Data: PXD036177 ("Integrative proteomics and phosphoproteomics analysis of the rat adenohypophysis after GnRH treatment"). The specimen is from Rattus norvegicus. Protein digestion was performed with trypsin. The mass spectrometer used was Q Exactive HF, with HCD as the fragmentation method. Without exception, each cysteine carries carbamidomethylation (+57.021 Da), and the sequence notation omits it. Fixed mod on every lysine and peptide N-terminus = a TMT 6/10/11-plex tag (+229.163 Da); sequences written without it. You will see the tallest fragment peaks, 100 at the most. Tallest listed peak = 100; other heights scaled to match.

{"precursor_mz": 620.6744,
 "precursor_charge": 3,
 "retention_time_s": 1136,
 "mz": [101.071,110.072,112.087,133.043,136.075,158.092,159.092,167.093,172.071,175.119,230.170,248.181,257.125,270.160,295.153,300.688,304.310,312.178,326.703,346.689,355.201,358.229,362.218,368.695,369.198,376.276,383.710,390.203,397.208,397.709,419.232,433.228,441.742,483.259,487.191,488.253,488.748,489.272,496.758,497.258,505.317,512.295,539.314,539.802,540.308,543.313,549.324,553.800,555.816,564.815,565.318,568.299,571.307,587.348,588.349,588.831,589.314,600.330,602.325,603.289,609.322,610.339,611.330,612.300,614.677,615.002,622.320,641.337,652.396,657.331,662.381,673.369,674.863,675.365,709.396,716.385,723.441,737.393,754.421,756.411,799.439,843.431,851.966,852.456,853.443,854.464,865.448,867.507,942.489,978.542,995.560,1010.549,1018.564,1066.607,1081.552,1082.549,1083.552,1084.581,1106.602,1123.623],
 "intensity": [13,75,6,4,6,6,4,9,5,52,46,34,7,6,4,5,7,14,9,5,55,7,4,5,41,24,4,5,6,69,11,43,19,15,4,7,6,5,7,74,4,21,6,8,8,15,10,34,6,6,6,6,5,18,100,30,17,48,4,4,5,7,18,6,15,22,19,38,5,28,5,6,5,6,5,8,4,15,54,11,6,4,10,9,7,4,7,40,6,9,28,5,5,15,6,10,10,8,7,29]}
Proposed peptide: QGQGHGAQLLETVHR (99%)
PTMs: only the fixed ones | Monoisotopic mass: 1858.9965 Da | Bonds covered: 12 of 14 | Observed mass: 1859.001 Da | Specificity: one end was not made by the enzyme
Fragment assignments: 175.119 y1; 312.178 y2; 512.295 y4; 641.337 y5; 754.421 y6; 867.507 y7; 995.560 y8; 1066.607 y9; 1123.623 y10; 358.229 b1; 543.313 b3; 600.330 b4; 737.393 b5; 369.198 b5²⁺; 397.709 b6²⁺; 865.448 b7; 433.228 b7²⁺; 497.258 b8²⁺; 1106.602 b9; 553.800 b9²⁺; 610.339 b10²⁺; 674.863 b11²⁺; 158.092 y1-NH3; 295.153 y2-NH3; 978.542 y8-NH3; 488.253 b8-H2O²⁺; 488.748 b8-NH3²⁺; 716.385 b12-H2O²⁺; 709.396 a5; 615.002 prec-NH3³⁺; 257.125 internal GAQ; 101.071 Imm-Q; 110.072 Imm-H; 112.087 Imm-R-NH3; 230.170 intact tag; 675.365 b11²⁺ iso1